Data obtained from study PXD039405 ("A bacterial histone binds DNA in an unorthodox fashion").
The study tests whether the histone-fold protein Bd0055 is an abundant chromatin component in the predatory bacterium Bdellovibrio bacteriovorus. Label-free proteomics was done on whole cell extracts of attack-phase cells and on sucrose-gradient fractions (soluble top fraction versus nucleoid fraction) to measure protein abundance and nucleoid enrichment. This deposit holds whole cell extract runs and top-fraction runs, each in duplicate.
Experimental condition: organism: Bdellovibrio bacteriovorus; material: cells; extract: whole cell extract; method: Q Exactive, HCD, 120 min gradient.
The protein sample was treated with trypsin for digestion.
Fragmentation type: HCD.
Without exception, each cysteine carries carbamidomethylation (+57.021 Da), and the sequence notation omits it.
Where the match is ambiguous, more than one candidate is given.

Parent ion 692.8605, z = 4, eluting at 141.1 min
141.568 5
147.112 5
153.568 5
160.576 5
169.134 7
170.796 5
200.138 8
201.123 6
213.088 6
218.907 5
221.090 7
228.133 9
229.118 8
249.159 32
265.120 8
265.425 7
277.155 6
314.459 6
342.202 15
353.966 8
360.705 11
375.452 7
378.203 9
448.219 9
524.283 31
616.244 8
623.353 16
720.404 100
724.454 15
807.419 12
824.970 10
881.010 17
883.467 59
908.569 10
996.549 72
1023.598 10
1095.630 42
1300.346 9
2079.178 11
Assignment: LYTYEELSNLGYNIVIYPVTTFR
Match confidence: 90%
Chemical formula: C131H194N28O38
Protein: Methylisocitrate lyase (B9G79_06765, A0A1Z3N732)
Residues: 223-245
Organism: Bdellovibrio bacteriovorus
Residues whose order the peaks leave open: L1-Y2, Y4-I14, T20-R23
Annotation:
200.138: internal NL-CO
201.123: internal LS
221.090: internal GY
228.133: internal NL
249.159: a2
265.120: internal YT
277.155: b2
360.705: y6++
378.203: b3
448.219: internal NLGY
524.283: y4
623.353: y5
720.404: y6
883.467: y7
996.549: y8
1095.630: y9